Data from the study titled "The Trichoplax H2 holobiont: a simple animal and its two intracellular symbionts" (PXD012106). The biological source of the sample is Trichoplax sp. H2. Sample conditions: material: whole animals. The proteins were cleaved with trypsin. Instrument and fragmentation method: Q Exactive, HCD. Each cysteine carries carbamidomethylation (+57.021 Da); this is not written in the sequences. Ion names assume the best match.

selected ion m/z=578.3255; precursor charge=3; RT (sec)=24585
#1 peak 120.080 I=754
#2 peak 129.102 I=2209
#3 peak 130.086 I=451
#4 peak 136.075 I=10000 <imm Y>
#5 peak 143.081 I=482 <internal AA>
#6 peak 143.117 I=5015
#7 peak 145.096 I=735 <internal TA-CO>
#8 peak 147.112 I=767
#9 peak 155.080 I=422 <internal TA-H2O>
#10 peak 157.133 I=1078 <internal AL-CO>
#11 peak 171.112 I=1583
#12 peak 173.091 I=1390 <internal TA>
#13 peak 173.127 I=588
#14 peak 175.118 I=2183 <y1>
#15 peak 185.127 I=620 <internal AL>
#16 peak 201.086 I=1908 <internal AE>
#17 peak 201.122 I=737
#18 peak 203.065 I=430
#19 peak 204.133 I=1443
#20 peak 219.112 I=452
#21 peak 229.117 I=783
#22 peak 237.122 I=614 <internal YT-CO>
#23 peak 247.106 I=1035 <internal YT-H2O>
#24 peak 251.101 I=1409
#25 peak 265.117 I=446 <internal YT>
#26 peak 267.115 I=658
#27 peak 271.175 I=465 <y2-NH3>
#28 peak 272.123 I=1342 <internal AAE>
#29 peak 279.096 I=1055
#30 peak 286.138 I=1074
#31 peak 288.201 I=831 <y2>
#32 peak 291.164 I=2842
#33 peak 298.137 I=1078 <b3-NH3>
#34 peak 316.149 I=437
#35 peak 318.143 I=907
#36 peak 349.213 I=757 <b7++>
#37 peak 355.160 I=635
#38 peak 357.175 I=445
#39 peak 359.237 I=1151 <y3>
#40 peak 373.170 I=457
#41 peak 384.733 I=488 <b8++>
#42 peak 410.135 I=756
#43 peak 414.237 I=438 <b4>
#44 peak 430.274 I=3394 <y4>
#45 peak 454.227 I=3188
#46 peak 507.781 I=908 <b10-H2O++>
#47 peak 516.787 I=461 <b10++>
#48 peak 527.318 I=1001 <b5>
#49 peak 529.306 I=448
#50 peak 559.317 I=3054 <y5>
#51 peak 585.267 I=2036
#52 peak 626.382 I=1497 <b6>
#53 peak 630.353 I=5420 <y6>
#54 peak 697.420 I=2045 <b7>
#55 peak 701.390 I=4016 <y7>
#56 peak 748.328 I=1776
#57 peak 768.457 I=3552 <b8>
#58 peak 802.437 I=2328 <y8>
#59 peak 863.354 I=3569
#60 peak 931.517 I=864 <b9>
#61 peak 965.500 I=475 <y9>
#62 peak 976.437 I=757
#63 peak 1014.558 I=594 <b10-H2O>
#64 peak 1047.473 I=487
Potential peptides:
1) KADVIVAAYTAAEAALR, 99%
PTMs: none; Calculated mass: 1731.9519 Da; Intensity explained: 60%; Source protein: Peptidase M24 domain-containing protein (TRIADDRAFT_64279, B3S8A7); Position in protein: 143-159; Precursor neutral mass: 1731.955 Da; Order not fixed by the main ion series: K1-V4
Likely co-fragmented peptide: GLDSIAEAIDYMYSGK, charge 3, m/z 578.28; its peaks: 147.112 [y1], 171.112 [b2], 204.133 [y2], 286.138 [b3], 291.164 [y3], 373.170 [b4], 454.227 [y4], 585.267 [y5], 748.328 [y6], 863.354 [y7], 976.437 [y8], 1047.473 [y9]